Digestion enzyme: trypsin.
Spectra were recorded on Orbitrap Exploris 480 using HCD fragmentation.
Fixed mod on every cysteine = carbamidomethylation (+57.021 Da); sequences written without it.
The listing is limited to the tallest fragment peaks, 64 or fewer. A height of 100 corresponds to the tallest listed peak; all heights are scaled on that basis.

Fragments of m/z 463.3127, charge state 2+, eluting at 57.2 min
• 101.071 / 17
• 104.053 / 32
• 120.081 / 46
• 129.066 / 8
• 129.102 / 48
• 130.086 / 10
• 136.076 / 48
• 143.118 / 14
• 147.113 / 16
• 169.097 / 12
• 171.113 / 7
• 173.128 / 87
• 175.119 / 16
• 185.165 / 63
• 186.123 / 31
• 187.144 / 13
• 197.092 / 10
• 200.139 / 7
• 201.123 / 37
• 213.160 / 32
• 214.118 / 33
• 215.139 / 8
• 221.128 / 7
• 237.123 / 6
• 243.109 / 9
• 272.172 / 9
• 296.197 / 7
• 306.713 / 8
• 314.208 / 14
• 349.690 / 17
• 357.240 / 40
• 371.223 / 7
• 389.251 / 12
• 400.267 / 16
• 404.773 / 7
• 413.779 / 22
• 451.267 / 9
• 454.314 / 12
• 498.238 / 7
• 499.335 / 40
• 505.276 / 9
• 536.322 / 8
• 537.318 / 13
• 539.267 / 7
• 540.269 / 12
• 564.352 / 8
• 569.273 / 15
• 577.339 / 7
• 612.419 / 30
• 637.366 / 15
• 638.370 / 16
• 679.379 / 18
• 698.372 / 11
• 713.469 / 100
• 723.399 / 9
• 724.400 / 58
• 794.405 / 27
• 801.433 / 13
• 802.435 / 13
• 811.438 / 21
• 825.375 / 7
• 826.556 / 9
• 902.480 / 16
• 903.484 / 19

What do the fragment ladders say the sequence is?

A neutral mass of 924.611 Da follows from the precursor at m/z 463.3127 with charge 2+.

y series, read from the C-terminus, beginning at water plus a proton (19.018):
y1 175.119: +156.101 = R
y2 272.172: +97.053 = P
y3 400.267: +128.095 = K
y4 499.335: +99.068 = V
y5 612.419: +113.084 = L/I
y6 713.469: +101.050 = T
y7 826.556: +113.087 = L/I
Last y ion to MH+: 99.06 = V

b series | from N-terminus | start H+ (1.007):
b2 213.160: +212.153 = a gap that may be L/I + V (this step gives no order)
b3 314.208: +101.048 = T

Peptide matched to the spectrum: VLTLVKPR, computed mass 924.612 Da. The ladders do not distinguish L from I.

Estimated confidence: very high
Peak identities: y1 at 175.119 | a2 at 185.165 | b2 at 213.160 | y2 at 272.172 | b3-18 at 296.197 | y5^2 at 306.713 | b3 at 314.208 | y6^2 at 357.240 | y3 at 400.267 | y7-18^2 at 404.773 | y7^2 at 413.779 | y4 at 499.335 | y5 at 612.419 | y6 at 713.469 | y7 at 826.556